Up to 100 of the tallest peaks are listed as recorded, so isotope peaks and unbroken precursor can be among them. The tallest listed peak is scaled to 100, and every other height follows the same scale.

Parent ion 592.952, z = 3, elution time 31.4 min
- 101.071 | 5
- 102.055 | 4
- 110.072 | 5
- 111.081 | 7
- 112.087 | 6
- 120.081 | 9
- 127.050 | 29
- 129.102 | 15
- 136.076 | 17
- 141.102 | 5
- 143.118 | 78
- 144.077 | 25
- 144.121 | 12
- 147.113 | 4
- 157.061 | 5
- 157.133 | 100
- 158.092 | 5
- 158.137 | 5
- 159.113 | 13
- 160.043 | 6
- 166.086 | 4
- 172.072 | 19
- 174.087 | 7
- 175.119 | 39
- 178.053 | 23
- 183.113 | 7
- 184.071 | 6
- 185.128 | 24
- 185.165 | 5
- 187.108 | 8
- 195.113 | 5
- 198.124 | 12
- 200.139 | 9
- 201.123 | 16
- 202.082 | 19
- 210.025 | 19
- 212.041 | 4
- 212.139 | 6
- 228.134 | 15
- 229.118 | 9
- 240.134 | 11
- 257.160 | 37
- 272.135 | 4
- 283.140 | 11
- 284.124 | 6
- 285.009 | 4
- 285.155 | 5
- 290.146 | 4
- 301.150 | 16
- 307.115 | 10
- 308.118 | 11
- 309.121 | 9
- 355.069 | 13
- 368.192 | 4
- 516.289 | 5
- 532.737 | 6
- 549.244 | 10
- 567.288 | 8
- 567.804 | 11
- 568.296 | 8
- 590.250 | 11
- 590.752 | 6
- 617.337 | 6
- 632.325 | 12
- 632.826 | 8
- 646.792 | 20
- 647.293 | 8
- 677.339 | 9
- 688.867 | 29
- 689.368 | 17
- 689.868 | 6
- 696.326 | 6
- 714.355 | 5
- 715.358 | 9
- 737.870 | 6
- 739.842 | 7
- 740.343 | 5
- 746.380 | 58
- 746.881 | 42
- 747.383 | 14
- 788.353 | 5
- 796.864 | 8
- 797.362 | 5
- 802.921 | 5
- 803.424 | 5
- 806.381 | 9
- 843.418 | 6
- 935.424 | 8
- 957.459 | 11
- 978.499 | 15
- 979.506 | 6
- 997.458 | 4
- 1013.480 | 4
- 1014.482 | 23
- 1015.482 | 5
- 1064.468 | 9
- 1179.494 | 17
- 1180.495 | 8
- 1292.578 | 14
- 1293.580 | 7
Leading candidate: AINSVLDEEEKC[Carbamidomethyl]VDR - 0.99
Chemical formula: C72H121N21O29S; Bond coverage: 13 of 14; Neutral mass: 1775.834 Da
Fragment matches: 102.055 (immonium E); 112.087 (immonium R-17); 157.133 (a2); 158.092 (y1-17); 158.137 (a2 M+1); 175.119 (y1); 185.128 (b2); 195.113 (y3^2); 272.135 (y2-18); 283.140 (internal NSV-18); 290.146 (y2); 301.150 (internal NSV); 368.192 (b4-18); 532.737 (y8^2); 549.244 (y4); 590.250 (y9^2); 590.752 (y9^2 M+1); 646.792 (y10^2); 647.293 (y10^2 M+1); 677.339 (y5); 696.326 (y11^2); 739.842 (y12^2); 740.343 (y12^2 M+1); 788.353 (y13-17^2); 796.864 (y13^2); 797.362 (y13^2 M+1); 806.381 (y6); 935.424 (y7); 1064.468 (y8); 1179.494 (y9); 1180.495 (y9 M+1); 1292.578 (y10); 1293.580 (y10 M+1)

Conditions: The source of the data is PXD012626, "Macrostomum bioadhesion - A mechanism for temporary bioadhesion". The sample under study is from Macrostomum lignano. Sample conditions: strain: DV1; material: adhesive footprints. Enzyme used for proteolysis: trypsin. The fragmentation method was HCD, and the measurements were made on Q Exactive.